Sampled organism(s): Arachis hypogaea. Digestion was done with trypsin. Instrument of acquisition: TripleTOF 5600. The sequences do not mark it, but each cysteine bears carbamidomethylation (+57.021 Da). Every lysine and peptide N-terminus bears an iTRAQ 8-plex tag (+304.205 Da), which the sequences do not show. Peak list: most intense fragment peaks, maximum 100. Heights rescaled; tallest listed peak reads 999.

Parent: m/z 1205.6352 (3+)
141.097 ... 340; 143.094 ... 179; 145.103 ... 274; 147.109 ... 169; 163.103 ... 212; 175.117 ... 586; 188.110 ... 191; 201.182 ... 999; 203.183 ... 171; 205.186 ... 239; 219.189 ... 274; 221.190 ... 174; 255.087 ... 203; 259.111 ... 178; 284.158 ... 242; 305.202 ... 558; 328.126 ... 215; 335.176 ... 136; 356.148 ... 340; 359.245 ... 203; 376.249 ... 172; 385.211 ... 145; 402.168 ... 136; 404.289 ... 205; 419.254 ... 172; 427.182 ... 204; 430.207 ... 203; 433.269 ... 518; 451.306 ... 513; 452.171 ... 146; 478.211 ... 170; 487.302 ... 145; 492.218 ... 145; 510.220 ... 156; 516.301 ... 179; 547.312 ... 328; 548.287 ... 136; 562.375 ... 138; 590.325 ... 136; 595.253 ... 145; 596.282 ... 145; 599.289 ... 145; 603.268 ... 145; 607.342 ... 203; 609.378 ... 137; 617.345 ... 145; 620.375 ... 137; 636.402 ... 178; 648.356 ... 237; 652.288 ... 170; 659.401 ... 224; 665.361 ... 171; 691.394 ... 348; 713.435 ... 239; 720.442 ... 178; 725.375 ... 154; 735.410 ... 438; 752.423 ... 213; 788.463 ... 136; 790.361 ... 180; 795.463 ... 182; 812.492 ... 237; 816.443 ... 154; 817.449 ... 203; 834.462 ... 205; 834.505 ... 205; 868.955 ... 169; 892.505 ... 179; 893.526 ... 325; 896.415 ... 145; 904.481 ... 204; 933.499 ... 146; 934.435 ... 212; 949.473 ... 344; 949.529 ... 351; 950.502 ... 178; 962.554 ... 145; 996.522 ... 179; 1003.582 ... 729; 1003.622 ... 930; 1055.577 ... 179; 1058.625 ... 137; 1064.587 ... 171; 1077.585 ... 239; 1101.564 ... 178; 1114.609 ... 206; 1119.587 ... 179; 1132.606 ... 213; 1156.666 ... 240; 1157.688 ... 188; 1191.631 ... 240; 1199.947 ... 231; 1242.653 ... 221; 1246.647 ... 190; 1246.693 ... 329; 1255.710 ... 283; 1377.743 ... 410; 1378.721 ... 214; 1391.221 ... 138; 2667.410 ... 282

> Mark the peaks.
175.12 = y1, 284.16 = internal PVS, 359.25 = y3, 427.18 = internal PEEA, 433.27 = b1, 547.31 = b2, 590.33 = y5-NH3, 620.38 = a3, 648.36 = b3, 659.40 = internal KPE, 691.39 = b7++, 720.44 = y6, 816.44 = b5-H2O, 817.45 = b5-NH3, 834.46 = b5, 868.96 = b10++, 904.48 = b11++, 949.47 = b6, 996.52 = b13-H2O++, 1003.58 = y9, 1114.61 = y10-H2O, 1119.59 = b15++, 1199.95 = precursor-NH3+++, 1246.69 = y11, 1377.74 = y12, 1391.22 = y22++

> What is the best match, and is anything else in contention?
  QNTSVDKPEEATTVEMNEPVSLTFALR [0.99]

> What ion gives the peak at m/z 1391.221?
The identity of the m/z 1391.221 peak is y22++: the last 22 residues (DKPEEATTVEMNEPVSLTFALR), charge 2+.

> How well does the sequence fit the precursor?
The expected m/z is 1205.6326, making the error +2.2 ppm.

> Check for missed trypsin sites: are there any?
The peptide contains none.